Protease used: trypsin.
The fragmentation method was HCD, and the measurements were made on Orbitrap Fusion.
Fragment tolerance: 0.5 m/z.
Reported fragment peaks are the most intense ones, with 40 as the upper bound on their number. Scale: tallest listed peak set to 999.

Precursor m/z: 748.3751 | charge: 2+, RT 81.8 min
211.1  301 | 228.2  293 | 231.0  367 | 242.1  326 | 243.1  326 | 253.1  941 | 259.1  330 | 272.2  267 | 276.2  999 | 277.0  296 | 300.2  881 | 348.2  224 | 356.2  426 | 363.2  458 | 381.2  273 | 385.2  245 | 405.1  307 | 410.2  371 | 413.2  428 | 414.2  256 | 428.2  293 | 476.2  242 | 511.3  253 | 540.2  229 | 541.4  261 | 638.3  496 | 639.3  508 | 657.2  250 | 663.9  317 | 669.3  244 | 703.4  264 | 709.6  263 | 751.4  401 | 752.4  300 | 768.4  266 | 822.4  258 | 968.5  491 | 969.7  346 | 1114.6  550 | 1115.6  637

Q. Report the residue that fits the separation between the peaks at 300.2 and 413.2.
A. The residue matching the gap of 113.0 is leucine or isoleucine (L/I), residue mass 113.1.

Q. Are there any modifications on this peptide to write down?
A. No modification to report.

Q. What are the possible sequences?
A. GEILQNLAEFQFS
Certainty: confident, 99%

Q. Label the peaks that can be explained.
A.
253.1 → y2
272.2 → a3
300.2 → b3
381.2 → y3
385.2 → a4
413.2 → b4
511.3 → y4-NH3
541.4 → b5
638.3 → b6-NH3
657.2 → y5
751.4 → b7-NH3
768.4 → b7
822.4 → b8-NH3
968.5 → b9
969.7 → b9 M+1
1115.6 → b10

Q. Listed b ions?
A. b3, b4, b5, b7, b9 and b10.